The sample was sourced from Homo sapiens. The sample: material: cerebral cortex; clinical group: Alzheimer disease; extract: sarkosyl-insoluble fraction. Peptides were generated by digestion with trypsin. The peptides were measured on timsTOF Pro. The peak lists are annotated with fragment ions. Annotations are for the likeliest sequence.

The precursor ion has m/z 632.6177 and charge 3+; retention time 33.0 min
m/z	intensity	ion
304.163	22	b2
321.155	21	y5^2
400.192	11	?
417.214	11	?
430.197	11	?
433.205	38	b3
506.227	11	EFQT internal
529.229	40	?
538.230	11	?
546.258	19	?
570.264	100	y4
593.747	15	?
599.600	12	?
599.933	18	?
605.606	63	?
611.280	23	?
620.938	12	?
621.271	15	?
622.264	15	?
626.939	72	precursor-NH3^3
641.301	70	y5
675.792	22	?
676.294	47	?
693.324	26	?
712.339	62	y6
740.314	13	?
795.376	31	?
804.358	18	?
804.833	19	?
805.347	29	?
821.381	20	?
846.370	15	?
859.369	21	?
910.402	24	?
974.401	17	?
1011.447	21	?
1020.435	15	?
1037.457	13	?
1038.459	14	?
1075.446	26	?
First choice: K[+27.9949]FEEFQTDMAAHEER
Certainty: 0.15
Could also be: [+27.9949]-KFEEFQTDMAAHEER [0.05]; KFEEFQT[+27.9949]DMAAHEER [0.05]
Precursor neutral mass: 1894.831 Da